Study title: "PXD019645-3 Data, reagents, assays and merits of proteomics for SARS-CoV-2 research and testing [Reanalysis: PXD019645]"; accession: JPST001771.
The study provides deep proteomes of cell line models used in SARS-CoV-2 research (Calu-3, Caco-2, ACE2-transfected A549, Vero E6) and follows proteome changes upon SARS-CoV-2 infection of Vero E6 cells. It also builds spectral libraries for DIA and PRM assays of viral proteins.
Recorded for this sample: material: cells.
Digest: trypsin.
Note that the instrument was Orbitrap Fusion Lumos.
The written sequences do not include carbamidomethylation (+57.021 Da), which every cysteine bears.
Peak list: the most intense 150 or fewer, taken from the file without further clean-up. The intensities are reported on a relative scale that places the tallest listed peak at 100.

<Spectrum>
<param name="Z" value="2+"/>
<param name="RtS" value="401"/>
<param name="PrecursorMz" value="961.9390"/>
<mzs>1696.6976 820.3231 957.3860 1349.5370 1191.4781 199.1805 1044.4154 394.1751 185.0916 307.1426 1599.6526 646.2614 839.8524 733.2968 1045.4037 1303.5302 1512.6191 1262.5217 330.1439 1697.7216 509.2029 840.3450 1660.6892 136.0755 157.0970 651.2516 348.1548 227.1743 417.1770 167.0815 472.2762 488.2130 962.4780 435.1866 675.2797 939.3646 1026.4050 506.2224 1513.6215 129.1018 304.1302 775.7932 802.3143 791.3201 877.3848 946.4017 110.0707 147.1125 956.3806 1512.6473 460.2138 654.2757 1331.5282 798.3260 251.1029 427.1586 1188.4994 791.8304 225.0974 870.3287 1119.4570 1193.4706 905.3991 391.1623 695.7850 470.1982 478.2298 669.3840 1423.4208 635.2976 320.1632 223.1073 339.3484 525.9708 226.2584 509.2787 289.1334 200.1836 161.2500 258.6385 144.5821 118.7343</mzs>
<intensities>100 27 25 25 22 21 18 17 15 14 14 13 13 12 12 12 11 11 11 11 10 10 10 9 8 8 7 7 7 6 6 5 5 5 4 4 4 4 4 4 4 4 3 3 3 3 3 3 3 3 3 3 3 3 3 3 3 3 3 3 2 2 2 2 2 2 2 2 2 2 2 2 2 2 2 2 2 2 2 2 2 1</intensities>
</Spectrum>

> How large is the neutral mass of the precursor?
1921.863 Da [(m/z − 1.00728) × 2].

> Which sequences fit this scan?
{"LLPSYSAFSHSSHDSCK": "99%"}

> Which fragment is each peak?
{"110.0707": "H immonium", "129.1018": "y1-H2O", "136.0755": "Y immonium", "147.1125": "y1", "157.0970": "PS-CO internal", "167.0815": "PS-H2O internal", "185.0916": "PS internal", "199.1805": "a2", "200.1836": "a2 M+1", "223.1073": "SY-CO internal", "225.0974": "SH internal", "227.1743": "b2", "251.1029": "SY internal", "289.1334": "y2-H2O", "307.1426": "y2", "330.1439": "PSY-H2O internal", "348.1548": "PSY internal", "394.1751": "y3", "427.1586": "SSHD internal", "435.1866": "PSYS internal", "506.2224": "PSYSA internal", "509.2029": "y4", "646.2614": "y5", "675.2797": "y12^2", "733.2968": "y6", "791.3201": "y14-H2O^2", "802.3143": "y7-H2O", "820.3231": "y7", "839.8524": "y15-H2O^2", "905.3991": "y16^2", "939.3646": "y8-H2O", "957.3860": "y8", "1026.4050": "y9-H2O", "1044.4154": "y9", "1191.4781": "y10", "1262.5217": "y11", "1331.5282": "y12-H2O", "1349.5370": "y12", "1512.6191": "y13", "1513.6215": "y13 M+1", "1599.6526": "y14", "1696.6976": "y15"}

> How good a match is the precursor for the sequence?
Against the calculated m/z of 961.9387, the error is +0.3 ppm.

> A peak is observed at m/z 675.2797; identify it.
The ion observed at m/z 675.2797 is y12^2. It represents the last 12 residues (SAFSHSSHDSCK), charge 2+.

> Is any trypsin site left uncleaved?
None present.

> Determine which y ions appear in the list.
y1, y2, y3, y4, y5, y6, y7, y8, y9, y10, y11, y12, y13, y14, y15 and y16.